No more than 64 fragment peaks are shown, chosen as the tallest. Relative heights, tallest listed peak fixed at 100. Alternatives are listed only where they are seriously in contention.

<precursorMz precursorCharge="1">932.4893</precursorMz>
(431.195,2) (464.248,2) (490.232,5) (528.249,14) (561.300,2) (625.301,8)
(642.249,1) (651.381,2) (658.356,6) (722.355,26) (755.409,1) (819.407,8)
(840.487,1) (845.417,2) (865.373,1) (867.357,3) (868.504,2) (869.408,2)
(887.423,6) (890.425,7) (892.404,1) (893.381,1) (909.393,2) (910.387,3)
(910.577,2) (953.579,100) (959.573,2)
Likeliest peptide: IPPPPPPAM(+15.99)
Probability correct: 0.50
Could also be: LPPPPPPAM(+15.99), 0.50
Observed mass: 931.482 Da
Annotated peaks under the best match: 431.195 (y4+); 464.248 (y5-CH4SO+); 528.249 (y5+); 561.300 (y6-CH4SO+); 625.301 (y6+); 658.356 (y7-CH4SO+); 722.355 (y7+); 755.409 (y8-CH4SO+); 819.407 (y8+)

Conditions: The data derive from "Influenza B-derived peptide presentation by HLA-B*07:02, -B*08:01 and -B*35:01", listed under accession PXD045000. Species of origin: Homo sapiens. Experimental condition: strain: C1R.B*07:02; material: B-lymphoblastoid cells; genotype: transfected with HLA-B*07:02; treatment: uninfected; extract: HLA class I peptides immunopurified with W6/32 antibody; fraction: pool 3. Proteolytic digestion was not part of the sample preparation. Run on Q Exactive.